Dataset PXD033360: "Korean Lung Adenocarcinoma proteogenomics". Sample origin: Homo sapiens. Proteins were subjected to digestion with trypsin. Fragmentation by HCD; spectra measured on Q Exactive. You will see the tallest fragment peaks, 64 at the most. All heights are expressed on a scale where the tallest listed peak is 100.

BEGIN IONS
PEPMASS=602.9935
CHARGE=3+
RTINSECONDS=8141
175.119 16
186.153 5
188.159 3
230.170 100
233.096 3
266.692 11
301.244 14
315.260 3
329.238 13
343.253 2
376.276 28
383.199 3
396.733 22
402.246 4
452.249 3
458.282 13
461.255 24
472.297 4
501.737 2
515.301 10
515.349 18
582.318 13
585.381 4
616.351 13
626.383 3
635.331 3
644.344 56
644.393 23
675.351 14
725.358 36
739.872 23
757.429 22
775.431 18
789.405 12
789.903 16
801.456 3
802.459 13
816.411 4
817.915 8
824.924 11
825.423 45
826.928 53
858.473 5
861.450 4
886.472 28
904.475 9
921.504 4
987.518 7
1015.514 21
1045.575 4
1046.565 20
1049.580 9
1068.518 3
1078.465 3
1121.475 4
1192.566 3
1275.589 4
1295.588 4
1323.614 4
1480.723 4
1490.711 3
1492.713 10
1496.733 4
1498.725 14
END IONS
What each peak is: y1 +K[TMT6plex] (376.276), y2 2+ +R (266.692), y4 2+ +ME (396.733), y5 +E (921.504), y5 2+ (461.255), y7 2+ +LE (582.318), y9 2+ +GE (675.351), y10 2+ +E (739.872), b1 +[TMT6plex]-V (329.238), b2 +E (458.282), b3 +G (515.301), b4 +E (644.344), b5 +L (757.429), b6 +E (886.472), b7 +E (1015.514), b9 +ME (1275.589), y2-NH3 (515.349), y3-NH3 (644.393), y4-NH3 (775.431), y5-NH3 (904.475), y5-H2O 2+ (452.249), a1 (301.244), a4 (616.351), a6 (858.473), a7 (987.518), whole tag (230.170)
Matches:
- [TMT6plex]-VEGELEEMERK[TMT6plex] (confident, 99%)
Chemical formula: C71[13C]8H133N17[15N]2O26S; Calculated monoisotopic mass: 1805.9599 Da; Precursor error: -0.7 ppm; Matched intensity: 60%; Bonds covered: 9 of 10; Protein's organism: Homo sapiens; Measured neutral mass: 1805.959 Da; Order not fixed by the main ion series: M8-E9